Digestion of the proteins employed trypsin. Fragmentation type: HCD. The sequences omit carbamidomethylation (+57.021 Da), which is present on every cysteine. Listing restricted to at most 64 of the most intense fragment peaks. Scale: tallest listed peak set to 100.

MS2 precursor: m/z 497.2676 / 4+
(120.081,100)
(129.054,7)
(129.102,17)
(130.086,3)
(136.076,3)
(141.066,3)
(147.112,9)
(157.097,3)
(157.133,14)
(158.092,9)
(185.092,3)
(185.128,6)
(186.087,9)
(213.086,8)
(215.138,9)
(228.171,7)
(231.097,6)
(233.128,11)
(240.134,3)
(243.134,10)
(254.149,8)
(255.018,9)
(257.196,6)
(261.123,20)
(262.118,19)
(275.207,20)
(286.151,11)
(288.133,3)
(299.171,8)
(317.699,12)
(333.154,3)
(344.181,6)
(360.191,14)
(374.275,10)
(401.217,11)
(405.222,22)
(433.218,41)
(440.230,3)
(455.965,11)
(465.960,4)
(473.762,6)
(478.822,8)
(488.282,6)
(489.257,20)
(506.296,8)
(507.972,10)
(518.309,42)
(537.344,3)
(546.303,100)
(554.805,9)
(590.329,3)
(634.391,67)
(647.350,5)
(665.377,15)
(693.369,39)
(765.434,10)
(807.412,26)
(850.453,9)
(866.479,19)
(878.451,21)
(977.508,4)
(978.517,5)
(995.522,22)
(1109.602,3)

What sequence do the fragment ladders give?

For precursor m/z 497.2676 and charge 4+: neutral mass 1985.041 Da.

y ions, from the C-terminus, starting at water plus a proton (19.018):
y1 147.112: +128.094 = K
y2 275.207: +128.095 = K
y3 374.275: +99.068 = V
y4 537.344: +163.069 = Y
y5 634.391: +97.047 = P
y6 765.434: +131.043 = M
y7 866.479: +101.045 = T
y8 995.522: +129.043 = E
Last y ion to MH+: 990.53 = a stretch that the mass alone does not identify

b series | from N-terminus | start H+ (1.007):
b2 286.151: +285.144 = a gap that fits E + R, or V + W (order open)
b3 433.218: +147.067 = F
b4 546.303: +113.085 = L/I
b5 693.369: +147.066 = F
b6 807.412: +114.043 = N
b7 878.451: +71.039 = A

The complement of y 995.522 lies 113.08 from b 878.451: L/I

Sequence with mass gaps: [gap 285.144]FLFNALETMPYVKK. I and L are not distinguished.

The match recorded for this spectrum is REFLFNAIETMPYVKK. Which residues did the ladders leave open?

285.144: RE, 285.144 by calculation
The whole peptide comes to 1985.044 Da, against 1985.041 measured.

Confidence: almost certain, 99%
Peak annotations: y1 at 147.112; y2 at 275.207; y3 at 374.275; y4 at 537.344; y5 at 634.391; y5(2+) at 317.699; y6 at 765.434; y7 at 866.479; y8 at 995.522; y9(2+) at 554.805; y10(2+) at 590.329; y11(2+) at 647.350; b2 at 286.151; b3 at 433.218; b4 at 546.303; b5 at 693.369; b6 at 807.412; b7 at 878.451; y1-H2O at 129.102; y1-NH3 at 130.086; y2-H2O at 257.196; y8-H2O at 977.508; y8-H2O(2+) at 489.257; a3 at 405.222; a4 at 518.309; a5 at 665.377; a7 at 850.453; int(AI-CO) at 157.133; int(NA-CO) at 158.092; int(AI) at 185.128; int(NA) at 186.087; int(ET-H2O) at 213.086; int(IE-CO) at 215.138; int(VK) at 228.171; int(ET) at 231.097; int(PY-CO) at 233.128; int(IE) at 243.134; int(PY) at 261.123; int(FN) at 262.118; int(NAI) at 299.171; int(FNA) at 333.154; int(IET) at 344.181; int(PYV) at 360.191; int(PYVK) at 488.282; imm(F) at 120.081; imm(Y) at 136.076